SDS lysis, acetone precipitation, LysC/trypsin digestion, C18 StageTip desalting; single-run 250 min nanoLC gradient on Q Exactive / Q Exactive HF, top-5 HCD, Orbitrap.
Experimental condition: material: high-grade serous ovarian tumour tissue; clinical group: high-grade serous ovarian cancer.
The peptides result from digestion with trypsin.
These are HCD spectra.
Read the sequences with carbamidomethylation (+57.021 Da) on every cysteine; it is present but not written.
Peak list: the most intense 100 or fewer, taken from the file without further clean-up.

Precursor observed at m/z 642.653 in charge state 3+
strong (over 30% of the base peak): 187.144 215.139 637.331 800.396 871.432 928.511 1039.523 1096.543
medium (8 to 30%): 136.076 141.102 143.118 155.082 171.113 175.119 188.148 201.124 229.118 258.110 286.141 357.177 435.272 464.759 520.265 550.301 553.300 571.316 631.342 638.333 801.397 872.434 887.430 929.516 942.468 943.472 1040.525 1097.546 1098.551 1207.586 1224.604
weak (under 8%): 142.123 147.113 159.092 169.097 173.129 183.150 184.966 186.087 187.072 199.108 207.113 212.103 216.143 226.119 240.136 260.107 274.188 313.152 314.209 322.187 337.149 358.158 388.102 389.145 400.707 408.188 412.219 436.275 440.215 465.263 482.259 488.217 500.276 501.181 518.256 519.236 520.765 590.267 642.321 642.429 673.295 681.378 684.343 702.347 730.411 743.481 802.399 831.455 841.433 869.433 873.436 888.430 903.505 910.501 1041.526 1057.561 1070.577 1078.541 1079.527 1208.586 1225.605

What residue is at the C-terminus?
Arginine, R.

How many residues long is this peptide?
It contains 18 residues.

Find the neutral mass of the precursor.
Taking the proton mass 1.00728 off the m/z and then multiplying by 3 gives 1924.937 Da.

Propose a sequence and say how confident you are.
TIVADAMQGPAAYSDLFR
ID confidence: 99%
Not ruled out: none in contention

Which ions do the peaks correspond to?
136.076 (imm. Y), 141.102 (int(PA-CO)), 143.118 (int(VA-CO)), 155.082 (int(GP)), 169.097 (int(PA)), 171.113 (int(VA)), 175.119 (y1), 186.087 (int(QG)), 187.072 (int(AD)), 187.144 (a2), 188.148 (a2 13C), 201.124 (int(DL-CO)), 215.139 (b2), 216.143 (b2 13C), 226.119 (int(GPA)), 229.118 (int(DL)), 240.136 (int(PAA)), 258.110 (int(ADA)), 260.107 (int(MQ)), 286.141 (int(VAD)), 314.209 (b3), 322.187 (y2), 357.177 (int(VADA)), 435.272 (y3), 436.275 (y3 13C), 482.259 (b5-H2O), 500.276 (b5), 520.265 (y9++), 520.765 (y9++ 13C), 550.301 (y4), 553.300 (b6-H2O), 571.316 (b6), 637.331 (y5), 638.333 (y5 13C), 684.343 (b7-H2O), 702.347 (b7), 800.396 (y6), 801.397 (y6 13C), 802.399 (y6 13C2), 871.432 (y7), 872.434 (y7 13C), 873.436 (y7 13C2), 887.430 (b9), 888.430 (b9 13C), 942.468 (y8), 943.472 (y8 13C), 1039.523 (y9), 1040.525 (y9 13C), 1041.526 (y9 13C2), 1078.541 (y10-H2O), 1079.527 (y10-NH3), 1096.543 (y10), 1097.546 (y10 13C), 1098.551 (y10 13C2), 1207.586 (y11-NH3), 1208.586 (y11-NH3 13C), 1224.604 (y11), 1225.605 (y11 13C)